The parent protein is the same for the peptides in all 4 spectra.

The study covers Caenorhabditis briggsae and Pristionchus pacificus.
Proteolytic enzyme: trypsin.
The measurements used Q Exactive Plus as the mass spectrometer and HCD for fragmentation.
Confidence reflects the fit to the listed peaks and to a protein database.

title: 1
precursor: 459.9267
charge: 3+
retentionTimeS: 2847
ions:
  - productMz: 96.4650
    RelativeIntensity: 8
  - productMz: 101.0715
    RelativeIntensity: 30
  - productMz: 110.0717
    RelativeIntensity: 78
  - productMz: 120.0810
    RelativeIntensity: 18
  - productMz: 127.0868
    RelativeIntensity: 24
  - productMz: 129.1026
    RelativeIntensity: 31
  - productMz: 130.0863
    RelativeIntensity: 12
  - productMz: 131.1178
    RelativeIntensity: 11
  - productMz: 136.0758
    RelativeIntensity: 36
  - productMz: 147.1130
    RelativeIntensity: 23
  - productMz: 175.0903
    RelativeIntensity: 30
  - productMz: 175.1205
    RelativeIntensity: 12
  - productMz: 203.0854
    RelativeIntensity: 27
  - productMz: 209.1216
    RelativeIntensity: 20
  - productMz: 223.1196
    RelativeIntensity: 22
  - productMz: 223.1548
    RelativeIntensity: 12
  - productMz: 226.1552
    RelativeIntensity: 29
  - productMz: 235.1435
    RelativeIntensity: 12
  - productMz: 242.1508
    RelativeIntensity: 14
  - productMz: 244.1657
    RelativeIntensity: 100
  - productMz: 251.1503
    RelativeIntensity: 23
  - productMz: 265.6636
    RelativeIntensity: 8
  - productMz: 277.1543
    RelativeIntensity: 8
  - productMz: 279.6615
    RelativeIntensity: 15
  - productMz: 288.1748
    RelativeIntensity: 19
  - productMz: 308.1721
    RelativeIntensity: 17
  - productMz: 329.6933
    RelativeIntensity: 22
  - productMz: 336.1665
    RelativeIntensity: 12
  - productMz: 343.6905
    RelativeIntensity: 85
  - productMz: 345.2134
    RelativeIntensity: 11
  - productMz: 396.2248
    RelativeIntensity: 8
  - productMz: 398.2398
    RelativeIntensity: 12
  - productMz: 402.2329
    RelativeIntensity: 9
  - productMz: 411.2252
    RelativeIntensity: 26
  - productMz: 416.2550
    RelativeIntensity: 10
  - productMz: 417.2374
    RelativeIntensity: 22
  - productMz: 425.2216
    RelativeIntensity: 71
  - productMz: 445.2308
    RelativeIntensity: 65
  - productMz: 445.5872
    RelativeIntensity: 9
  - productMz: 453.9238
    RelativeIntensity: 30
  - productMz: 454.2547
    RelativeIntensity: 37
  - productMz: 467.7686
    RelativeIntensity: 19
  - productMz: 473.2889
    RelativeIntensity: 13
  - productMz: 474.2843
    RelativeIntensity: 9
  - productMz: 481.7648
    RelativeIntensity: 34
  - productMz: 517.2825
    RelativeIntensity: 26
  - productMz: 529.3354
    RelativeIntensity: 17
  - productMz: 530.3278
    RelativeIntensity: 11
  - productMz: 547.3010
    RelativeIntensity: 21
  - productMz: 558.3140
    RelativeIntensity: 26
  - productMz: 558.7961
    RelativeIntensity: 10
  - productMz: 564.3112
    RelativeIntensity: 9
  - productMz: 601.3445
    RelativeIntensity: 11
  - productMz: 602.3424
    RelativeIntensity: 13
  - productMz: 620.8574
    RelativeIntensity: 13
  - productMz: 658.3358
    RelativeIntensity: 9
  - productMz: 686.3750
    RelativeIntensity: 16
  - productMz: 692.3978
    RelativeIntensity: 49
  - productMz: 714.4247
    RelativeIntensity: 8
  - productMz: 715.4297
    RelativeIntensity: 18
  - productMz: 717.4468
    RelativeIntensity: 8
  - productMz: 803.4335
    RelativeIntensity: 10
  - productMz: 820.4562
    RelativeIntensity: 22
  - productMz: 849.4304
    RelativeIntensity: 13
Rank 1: HLGHLQYLATPK (firm)
Peak annotations: y1 (147.11); y2 (244.17); y3 (345.21); y4 (416.26); y5 (529.34); y6 (692.40); y7 (820.46); y10^2 (564.31); y11^2 (620.86); b2 (251.15); b3 (308.17); b4 (445.23); b4^2 (223.12); b5 (558.31); b5^2 (279.66); b6 (686.38); b6^2 (343.69); b7 (849.43); b7^2 (425.22); b8^2 (481.76); b9^2 (517.28); y1-18 (129.10); y1-17 (130.09); y2-18 (226.16); y4-18 (398.24); y7-17 (803.43); b10-18^2 (558.80); a2 (223.15); a4 (417.24); precursor-18^3 (453.92); precursor-17^3 (454.25); int LQ (242.15); int YL (277.15); imm(Q) (101.07); imm(H) (110.07); imm(Y) (136.08)

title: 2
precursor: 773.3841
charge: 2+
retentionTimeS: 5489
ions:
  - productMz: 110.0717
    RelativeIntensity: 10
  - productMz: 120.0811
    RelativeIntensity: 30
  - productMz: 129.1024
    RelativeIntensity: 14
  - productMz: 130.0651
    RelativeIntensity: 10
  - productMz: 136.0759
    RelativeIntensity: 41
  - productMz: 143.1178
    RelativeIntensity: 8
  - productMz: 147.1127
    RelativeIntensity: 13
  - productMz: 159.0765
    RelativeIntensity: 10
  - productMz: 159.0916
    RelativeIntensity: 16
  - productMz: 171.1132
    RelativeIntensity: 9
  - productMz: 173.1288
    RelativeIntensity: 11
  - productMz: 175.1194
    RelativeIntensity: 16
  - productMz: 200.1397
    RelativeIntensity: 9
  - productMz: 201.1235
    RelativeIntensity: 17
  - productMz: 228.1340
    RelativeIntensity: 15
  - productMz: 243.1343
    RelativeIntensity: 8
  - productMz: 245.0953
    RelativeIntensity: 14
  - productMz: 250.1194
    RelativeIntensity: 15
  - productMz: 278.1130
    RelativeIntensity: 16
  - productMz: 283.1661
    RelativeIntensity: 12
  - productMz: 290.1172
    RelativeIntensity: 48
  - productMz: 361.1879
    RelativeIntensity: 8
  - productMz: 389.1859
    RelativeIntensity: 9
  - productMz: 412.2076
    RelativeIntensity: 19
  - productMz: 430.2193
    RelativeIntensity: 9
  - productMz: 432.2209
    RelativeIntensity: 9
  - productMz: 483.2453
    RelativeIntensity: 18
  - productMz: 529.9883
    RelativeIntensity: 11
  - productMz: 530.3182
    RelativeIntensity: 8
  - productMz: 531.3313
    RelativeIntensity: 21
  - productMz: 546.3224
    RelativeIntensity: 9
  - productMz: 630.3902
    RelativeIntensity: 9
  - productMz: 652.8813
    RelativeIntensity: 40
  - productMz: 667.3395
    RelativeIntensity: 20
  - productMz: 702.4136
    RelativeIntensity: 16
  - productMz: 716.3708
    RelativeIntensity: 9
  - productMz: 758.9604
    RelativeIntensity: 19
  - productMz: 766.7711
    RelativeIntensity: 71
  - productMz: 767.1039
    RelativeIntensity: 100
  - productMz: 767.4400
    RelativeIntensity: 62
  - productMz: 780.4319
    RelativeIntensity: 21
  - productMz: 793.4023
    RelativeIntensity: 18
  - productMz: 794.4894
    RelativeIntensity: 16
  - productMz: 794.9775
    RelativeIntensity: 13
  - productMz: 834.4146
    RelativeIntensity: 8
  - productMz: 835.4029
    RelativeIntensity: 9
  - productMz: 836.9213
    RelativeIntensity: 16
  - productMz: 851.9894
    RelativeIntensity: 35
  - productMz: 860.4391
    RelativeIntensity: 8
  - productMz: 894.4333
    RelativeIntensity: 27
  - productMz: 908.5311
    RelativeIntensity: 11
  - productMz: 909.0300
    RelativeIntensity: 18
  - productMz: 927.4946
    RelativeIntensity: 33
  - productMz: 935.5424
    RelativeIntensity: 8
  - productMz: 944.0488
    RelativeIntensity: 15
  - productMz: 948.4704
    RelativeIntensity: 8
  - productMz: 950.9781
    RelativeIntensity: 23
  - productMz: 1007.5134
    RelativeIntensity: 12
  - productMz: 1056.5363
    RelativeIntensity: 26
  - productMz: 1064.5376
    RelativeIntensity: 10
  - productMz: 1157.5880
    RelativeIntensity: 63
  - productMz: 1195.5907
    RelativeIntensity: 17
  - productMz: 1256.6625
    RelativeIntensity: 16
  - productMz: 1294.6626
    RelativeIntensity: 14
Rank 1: TGMVTEFISELYR (firm)
Peak annotations: y1 (175.12); y5 (667.34); y6 (780.43); y7 (927.49); y8 (1056.54); y9 (1157.59); y10 (1256.66); b2 (159.08); b3 (290.12); b4 (389.19); a4 (361.19); imm(F) (120.08); imm(Y) (136.08)

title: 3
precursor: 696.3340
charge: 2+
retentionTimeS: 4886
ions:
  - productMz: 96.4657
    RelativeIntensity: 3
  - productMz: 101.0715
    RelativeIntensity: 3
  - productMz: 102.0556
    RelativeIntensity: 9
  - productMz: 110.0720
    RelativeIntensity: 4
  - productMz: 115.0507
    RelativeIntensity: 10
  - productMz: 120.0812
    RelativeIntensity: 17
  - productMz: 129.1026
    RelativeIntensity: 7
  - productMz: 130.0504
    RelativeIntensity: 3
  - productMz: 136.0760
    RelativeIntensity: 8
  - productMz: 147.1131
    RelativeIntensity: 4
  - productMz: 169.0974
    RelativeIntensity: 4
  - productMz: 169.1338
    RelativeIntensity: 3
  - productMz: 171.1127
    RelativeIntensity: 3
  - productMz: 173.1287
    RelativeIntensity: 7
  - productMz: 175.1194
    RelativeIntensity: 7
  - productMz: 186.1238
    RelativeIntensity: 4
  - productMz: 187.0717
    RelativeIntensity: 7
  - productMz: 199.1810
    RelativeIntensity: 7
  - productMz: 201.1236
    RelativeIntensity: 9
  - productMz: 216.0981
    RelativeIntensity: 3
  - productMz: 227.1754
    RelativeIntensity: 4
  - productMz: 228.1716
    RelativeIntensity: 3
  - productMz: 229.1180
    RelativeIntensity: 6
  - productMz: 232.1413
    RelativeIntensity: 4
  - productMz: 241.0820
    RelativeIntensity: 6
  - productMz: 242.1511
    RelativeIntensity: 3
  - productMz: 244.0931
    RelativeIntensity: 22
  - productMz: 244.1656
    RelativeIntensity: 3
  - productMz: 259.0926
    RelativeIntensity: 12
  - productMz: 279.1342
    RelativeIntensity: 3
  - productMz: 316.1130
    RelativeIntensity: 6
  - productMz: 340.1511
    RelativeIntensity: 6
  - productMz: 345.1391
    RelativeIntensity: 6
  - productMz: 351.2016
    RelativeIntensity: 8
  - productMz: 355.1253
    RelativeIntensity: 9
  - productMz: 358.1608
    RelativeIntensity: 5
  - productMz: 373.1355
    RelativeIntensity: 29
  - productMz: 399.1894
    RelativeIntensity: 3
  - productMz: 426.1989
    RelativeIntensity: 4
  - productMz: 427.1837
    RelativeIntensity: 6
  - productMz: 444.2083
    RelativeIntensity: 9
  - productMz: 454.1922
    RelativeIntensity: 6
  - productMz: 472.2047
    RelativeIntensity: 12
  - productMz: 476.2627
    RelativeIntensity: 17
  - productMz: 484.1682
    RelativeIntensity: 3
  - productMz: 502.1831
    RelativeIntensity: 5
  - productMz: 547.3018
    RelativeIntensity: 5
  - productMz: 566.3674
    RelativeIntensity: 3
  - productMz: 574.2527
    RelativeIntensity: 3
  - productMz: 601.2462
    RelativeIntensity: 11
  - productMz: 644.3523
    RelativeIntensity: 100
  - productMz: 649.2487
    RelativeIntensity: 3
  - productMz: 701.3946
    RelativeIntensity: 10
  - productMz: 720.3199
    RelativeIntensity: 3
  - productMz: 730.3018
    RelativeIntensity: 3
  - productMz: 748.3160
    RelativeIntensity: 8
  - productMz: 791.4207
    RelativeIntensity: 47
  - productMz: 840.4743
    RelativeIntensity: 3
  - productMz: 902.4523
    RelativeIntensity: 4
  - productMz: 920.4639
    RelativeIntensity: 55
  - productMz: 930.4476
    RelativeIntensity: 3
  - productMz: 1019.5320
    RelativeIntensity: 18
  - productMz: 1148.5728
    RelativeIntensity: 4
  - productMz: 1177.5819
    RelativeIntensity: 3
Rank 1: GGEEVEFPAPFGR (firm)
Peak annotations: y1 (175.12); y2 (232.14); y4 (476.26); y5 (547.30); y6 (644.35); y7 (791.42); y8 (920.46); y9 (1019.53); y10 (1148.57); b2 (115.05); b3 (244.09); b4 (373.14); b5 (472.20); b6 (601.25); b7 (748.32); y8-18 (902.45); b4-18 (355.13); b5-18 (454.19); b7-18 (730.30); a3 (216.10); a4 (345.14); a5 (444.21); a7 (720.32); int PA (169.10); int GE (187.07); int EV-28 (201.12); int EV (229.12); int EE-18 (241.08); int EE (259.09); int GEE (316.11); int EEV-18 (340.15); int EEV (358.16); imm(E) (102.06); imm(F) (120.08)

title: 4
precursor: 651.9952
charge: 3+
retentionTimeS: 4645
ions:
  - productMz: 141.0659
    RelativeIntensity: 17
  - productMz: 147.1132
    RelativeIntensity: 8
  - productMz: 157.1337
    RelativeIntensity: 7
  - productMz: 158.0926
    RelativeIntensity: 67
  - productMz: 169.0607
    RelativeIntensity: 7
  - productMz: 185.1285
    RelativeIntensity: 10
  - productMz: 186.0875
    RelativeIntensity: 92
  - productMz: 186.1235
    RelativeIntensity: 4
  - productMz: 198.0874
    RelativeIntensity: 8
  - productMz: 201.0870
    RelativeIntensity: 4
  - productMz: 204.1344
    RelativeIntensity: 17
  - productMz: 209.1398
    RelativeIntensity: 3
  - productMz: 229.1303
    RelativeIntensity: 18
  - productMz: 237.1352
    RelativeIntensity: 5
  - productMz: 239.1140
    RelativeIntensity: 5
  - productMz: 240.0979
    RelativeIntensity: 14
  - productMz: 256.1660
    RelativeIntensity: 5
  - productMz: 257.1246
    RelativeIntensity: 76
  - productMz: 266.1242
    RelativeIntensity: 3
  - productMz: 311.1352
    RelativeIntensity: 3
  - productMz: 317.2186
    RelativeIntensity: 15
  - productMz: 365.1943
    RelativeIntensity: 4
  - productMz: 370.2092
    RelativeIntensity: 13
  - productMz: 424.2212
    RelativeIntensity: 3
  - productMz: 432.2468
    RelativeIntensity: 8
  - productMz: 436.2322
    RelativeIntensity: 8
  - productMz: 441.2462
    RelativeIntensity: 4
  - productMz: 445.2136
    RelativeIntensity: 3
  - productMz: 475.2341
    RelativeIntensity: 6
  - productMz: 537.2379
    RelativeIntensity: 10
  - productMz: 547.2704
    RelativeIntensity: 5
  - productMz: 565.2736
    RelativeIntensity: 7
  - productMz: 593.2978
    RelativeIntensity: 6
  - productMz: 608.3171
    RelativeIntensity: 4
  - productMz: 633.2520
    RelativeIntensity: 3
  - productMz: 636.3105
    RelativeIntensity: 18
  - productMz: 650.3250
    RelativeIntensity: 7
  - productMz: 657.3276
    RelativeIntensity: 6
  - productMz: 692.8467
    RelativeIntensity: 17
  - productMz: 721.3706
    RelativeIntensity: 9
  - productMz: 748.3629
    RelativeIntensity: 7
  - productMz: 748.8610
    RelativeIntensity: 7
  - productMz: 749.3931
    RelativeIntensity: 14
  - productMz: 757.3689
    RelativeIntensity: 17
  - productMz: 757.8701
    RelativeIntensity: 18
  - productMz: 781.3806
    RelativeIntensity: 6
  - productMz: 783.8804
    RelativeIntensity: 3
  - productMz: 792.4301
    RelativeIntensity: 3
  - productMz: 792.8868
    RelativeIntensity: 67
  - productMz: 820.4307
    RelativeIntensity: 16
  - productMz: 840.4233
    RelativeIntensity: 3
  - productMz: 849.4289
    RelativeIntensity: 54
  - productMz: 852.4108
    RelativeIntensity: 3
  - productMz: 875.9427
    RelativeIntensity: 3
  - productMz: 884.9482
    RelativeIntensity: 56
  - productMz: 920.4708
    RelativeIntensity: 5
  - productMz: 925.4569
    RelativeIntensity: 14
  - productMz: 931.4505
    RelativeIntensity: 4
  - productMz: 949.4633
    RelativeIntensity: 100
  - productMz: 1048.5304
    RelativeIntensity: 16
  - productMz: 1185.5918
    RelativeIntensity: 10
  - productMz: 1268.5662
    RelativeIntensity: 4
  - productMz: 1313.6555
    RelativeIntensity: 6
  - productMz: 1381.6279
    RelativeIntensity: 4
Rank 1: NAALAEAGAHVPASFDDLGK (firm)
Peak annotations: y1 (147.11); y2 (204.13); y3 (317.22); y4 (432.25); y5 (547.27); y7 (781.38); y8 (852.41); y9 (949.46); y9^2 (475.23); y10 (1048.53); y11 (1185.59); y11^2 (593.30); y13 (1313.66); y13^2 (657.33); y14^2 (692.85); y15^2 (757.37); y16^2 (792.89); y17^2 (849.43); y18^2 (884.95); y19^2 (920.47); b2 (186.09); b3 (257.12); b4 (370.21); b5 (441.25); y2-18 (186.12); y9-18 (931.45); y15-18^2 (748.36); y15-17^2 (748.86); y16-18^2 (783.88); y17-18^2 (840.42); y18-18^2 (875.94); b2-17 (169.06); b3-18 (239.11); b3-17 (240.10); b5-17 (424.22); b10-17^2 (445.21); a2 (158.09); a3 (229.13); int AL-28 (157.13); int AL (185.13); int AE (201.09); int HV-28 (209.14); int HV (237.14); int AAL (256.17); int GAH (266.12); int GAHV (365.19); int PASFDD (633.25); y15^2 iso1 (757.87)

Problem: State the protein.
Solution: ATP-citrate synthase (WBGene00276589, A0A2A6B4Z6, Pristionchus pacificus).

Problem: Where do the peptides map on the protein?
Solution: HLGHLQYLATPK (18-29), TGMVTEFISELYR (180-192), GGEEVEFPAPFGR (239-251), NAALAEAGAHVPASFDDLGK (818-837).

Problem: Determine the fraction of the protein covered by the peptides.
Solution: Coverage = 58/1152 residues = 5%.